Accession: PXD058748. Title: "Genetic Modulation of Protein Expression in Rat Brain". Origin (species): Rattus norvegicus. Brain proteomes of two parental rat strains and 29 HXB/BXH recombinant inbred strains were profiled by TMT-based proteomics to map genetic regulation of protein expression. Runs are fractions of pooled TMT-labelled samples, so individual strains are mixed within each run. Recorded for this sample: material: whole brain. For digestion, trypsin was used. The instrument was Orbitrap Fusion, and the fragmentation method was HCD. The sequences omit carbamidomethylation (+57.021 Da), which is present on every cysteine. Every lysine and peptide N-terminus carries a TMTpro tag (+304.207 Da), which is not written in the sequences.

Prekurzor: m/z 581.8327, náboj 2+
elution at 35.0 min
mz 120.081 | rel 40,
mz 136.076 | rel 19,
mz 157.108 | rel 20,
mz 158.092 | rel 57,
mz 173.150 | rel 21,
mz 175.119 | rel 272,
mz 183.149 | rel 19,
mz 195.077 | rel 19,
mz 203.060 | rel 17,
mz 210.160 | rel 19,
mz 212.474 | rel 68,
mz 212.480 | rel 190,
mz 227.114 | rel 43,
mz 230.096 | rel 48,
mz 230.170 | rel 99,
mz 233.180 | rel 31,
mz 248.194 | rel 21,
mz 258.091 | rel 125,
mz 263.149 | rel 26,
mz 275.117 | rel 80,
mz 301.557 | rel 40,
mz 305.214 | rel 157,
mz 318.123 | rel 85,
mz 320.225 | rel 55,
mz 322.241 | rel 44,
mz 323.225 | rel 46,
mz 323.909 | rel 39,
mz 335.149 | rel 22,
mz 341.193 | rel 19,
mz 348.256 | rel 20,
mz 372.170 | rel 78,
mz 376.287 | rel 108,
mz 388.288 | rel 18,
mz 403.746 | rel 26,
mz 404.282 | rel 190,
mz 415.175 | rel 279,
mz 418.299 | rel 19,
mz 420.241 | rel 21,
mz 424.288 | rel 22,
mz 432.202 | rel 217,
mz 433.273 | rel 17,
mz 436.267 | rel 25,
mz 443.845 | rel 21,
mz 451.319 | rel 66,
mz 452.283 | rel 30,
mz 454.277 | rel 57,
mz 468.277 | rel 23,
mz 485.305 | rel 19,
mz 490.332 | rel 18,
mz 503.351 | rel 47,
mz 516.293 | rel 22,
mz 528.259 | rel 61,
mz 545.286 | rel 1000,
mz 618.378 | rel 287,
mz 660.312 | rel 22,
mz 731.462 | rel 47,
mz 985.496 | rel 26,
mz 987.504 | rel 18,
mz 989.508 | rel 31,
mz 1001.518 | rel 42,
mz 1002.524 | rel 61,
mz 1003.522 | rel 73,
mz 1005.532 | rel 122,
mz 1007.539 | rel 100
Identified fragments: 545.286 y4, 618.378 b3, 415.175 y3-NH3, 175.119 y1, 432.202 y3, 404.282 b1, 305.214 whole tag, 258.091 internal PC, 376.287 a1, 318.123 y2-NH3, 528.259 y4-NH3, 158.092 y1-NH3, 230.096 internal PC-CO, 503.351 b2, 731.462 b4, 335.149 y2, 660.312 y5, 157.108 y1-H2O
Peptide call: VVDIPCR [0.99]
Modifications: only the fixed ones
Error: +0.7 ppm
Share of listed intensity explained: 61%
Bond coverage: 6 of 6
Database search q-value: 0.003
Protein: Sidekick cell adhesion molecule 2 (Sdk2, A0A0G2K999)
Residues: 328-334
Observed mass: 1161.651 Da
Order not fixed by the main ion series: none